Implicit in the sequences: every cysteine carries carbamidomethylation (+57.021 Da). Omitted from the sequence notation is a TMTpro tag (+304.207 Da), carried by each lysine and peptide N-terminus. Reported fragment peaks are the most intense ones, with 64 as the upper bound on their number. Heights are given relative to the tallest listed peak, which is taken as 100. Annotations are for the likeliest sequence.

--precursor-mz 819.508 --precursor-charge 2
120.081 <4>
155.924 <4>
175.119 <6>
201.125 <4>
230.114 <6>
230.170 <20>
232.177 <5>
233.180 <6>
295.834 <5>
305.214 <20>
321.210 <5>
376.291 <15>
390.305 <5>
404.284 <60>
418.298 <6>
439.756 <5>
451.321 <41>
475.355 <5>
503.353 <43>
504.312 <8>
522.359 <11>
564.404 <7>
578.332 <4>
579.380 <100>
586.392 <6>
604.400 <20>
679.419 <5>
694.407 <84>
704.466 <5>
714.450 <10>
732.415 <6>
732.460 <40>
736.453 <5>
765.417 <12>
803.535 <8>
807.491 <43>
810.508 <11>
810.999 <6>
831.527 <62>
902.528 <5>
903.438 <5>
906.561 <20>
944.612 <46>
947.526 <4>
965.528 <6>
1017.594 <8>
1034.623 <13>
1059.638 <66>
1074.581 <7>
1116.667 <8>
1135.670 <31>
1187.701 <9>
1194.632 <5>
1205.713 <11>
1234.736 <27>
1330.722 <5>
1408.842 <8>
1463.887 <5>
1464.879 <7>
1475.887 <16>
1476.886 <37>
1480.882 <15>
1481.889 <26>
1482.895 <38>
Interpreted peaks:
- y1, 451.321
- y2, 522.359
- y3, 579.380
- y4, 694.407
- y5, 807.491
- y6, 906.561
- y7, 1034.623
- y8, 1135.670
- y9, 1234.736
- b1, 404.284
- b2, 503.353
- b3, 604.400
- b4, 732.460
- b5, 831.527
- b6, 944.612
- b7, 1059.638
- b8, 1116.667
- b9, 1187.701
- y7-NH3, 1017.594
- b3-H2O, 586.392
- b4-H2O, 714.450
- a1, 376.291
- a2, 475.355
- a4, 704.466
- a5, 803.535
- p-H2O++, 810.508
- p-NH3++, 810.999
- internal VT, 201.125
- internal TQ, 230.114
- whole tag, 305.214
Proposed sequence: VVTQVIN[Deamidated]GAK (very strong)
Mods: deamidation on N7
Chemical formula: C61[13C]14H130N14[15N]4O21
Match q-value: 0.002
Neutral mass: 1637.001 Da

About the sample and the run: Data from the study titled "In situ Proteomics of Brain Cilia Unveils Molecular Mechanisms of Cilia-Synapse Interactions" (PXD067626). The sample is from Mus musculus. The protein sample was treated with trypsin for digestion. The data were collected using HCD fragmentation.